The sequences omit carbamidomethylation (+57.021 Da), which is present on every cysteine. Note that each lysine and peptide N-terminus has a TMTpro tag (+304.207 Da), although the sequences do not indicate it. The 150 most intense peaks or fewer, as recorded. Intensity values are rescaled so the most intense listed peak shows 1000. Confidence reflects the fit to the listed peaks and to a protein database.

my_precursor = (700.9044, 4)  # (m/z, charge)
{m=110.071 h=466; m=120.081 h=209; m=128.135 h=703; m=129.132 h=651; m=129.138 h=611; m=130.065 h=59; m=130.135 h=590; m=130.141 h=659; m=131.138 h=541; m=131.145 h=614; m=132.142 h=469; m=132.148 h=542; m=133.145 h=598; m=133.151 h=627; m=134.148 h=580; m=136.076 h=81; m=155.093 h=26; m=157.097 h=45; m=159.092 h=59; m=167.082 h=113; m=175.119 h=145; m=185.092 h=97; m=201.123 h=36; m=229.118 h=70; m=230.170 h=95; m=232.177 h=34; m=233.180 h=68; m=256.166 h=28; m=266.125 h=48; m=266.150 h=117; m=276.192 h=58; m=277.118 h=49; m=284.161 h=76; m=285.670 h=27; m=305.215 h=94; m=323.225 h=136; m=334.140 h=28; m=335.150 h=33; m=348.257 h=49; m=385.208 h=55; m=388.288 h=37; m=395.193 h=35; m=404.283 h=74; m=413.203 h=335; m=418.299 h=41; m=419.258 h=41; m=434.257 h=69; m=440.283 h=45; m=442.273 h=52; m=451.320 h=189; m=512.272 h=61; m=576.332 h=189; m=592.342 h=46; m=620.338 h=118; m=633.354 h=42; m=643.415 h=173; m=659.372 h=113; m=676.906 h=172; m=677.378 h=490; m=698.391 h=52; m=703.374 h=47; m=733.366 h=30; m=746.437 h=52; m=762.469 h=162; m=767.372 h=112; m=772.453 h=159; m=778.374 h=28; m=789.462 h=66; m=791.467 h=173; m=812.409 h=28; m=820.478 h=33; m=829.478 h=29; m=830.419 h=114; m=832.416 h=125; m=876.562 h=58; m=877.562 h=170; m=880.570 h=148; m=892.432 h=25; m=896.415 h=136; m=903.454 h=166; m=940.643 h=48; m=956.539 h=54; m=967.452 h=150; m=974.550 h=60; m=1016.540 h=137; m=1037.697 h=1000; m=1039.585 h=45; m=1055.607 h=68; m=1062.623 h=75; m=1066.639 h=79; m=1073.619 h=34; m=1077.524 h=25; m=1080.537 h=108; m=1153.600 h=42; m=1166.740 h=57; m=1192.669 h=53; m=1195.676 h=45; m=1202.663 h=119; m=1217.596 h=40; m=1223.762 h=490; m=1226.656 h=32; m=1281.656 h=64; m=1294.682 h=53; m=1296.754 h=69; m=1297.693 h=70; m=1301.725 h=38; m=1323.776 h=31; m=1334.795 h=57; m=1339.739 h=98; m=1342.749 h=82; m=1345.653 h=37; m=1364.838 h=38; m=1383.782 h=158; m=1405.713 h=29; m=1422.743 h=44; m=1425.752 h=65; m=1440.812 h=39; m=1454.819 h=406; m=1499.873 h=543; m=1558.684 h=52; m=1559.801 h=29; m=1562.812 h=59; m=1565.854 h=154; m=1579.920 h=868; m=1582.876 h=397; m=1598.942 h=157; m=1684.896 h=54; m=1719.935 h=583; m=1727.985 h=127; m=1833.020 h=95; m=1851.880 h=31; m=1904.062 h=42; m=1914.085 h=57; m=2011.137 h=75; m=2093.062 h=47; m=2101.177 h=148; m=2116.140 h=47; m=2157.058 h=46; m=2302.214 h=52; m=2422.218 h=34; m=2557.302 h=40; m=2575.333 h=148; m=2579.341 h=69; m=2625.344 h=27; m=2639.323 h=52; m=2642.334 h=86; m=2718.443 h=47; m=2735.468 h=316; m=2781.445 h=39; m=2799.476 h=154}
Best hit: VGDTIPSVEVFEGEPGKK
Posterior probability: 99%
Modifications: only the fixed ones
Formula: C108[13C]21H209N23[15N]6O38
Cleavages seen: 15 of 17
Species: Rattus norvegicus
Measured neutral mass: 2799.588 Da
Peak labels: 120.081 -> imm F, 128.135 -> tag reporter, 129.132 -> tag reporter, 129.138 -> tag reporter, 130.135 -> tag reporter, 130.141 -> tag reporter, 131.138 -> tag reporter, 131.145 -> tag reporter, 132.142 -> tag reporter, 132.148 -> tag reporter, 133.145 -> tag reporter, 133.151 -> tag reporter, 134.148 -> tag reporter, 266.150 -> PSV-H2O internal, 284.161 -> PSV internal, 305.215 -> intact tag, 334.140 -> FEG internal, 404.283 -> b1, 413.203 -> PSVE internal, 451.320 -> y1, 512.272 -> PSVEV internal, 576.332 -> b3, 659.372 -> b4-H2O, 676.906 -> y7^2, 677.378 -> b4, 772.453 -> b5-H2O, 791.467 -> y9-NH3^2, 940.643 -> y3, 956.539 -> b7-H2O, 974.550 -> b7, 1037.697 -> y4, 1055.607 -> b8-H2O, 1062.623 -> y14^2, 1073.619 -> b8, 1166.740 -> y5, 1202.663 -> b9, 1223.762 -> y6, 1301.725 -> b10, 1334.795 -> y7-H2O, 1499.873 -> y8, 1598.942 -> y9, 1727.985 -> y10, 1914.085 -> y12, 2011.137 -> y13

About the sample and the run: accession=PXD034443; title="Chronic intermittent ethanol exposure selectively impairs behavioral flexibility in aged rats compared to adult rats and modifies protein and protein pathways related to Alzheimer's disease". Material from Rattus norvegicus was analysed. Experimental condition: material: hippocampus; time: aged (70 weeks old at start); tmt mix: ethanol gavage and water gavage rats; fraction: 4. Protein cleavage by trypsin. MS used: Q Exactive HF.